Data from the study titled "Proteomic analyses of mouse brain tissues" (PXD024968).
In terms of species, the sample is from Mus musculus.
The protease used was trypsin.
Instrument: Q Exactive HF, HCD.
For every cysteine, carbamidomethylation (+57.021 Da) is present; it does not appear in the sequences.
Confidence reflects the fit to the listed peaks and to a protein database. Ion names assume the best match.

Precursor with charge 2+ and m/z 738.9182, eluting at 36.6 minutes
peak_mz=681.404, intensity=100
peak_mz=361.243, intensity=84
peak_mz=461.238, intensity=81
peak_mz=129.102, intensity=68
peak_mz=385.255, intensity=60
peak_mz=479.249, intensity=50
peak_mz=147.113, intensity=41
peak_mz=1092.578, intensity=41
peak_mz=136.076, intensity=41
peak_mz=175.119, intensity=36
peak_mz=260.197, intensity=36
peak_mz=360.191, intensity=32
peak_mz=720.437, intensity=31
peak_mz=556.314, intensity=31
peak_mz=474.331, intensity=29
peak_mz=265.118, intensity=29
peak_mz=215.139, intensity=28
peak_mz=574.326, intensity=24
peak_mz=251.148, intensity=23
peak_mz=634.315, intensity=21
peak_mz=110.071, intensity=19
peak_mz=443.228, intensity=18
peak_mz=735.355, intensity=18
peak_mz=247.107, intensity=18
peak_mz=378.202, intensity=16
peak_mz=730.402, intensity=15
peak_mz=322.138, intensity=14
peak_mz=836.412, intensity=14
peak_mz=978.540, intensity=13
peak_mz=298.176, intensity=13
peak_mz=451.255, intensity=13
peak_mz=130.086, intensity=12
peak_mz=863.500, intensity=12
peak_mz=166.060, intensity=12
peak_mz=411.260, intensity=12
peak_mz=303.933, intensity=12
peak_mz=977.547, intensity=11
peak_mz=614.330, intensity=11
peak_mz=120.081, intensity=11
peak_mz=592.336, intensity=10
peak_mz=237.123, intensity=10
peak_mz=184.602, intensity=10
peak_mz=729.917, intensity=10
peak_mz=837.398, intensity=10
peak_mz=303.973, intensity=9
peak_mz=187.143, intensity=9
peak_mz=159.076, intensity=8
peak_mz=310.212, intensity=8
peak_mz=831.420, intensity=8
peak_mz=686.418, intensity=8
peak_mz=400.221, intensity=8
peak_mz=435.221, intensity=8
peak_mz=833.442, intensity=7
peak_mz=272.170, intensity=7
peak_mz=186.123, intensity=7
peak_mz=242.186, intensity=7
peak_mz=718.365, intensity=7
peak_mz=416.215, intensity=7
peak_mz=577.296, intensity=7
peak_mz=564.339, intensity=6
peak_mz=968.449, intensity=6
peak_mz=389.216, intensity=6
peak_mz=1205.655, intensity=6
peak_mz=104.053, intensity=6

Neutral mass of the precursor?
First m/z − 1.00728, then × 2: 1475.822 Da.

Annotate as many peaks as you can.
110.071 is immonium H | 175.119 is y1 | 272.170 is y2 | 385.255 is y3 | 614.330 is b5 | 681.404 is y11^2+ | 729.917 is prec-H2O^2+ | 730.402 is prec-NH3^2+ | 863.500 is y7 | 977.547 is b8 | 978.540 is y8 | 1092.578 is b9 | 1205.655 is b10

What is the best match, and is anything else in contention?
DKRVDLIHDLPR
Probability: 98%
Runners-up: -

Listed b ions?
b5, b8, b9 and b10.

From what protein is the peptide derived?
Titin (Ttn, A2ASS6), residues 19741 to 19752.

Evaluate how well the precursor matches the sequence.
Referenced to the computed m/z of 738.9177, the error is +0.7 ppm.

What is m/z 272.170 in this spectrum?
The peak at m/z 272.170 belongs to y2, i.e. the last 2 residues (PR), charge 1+.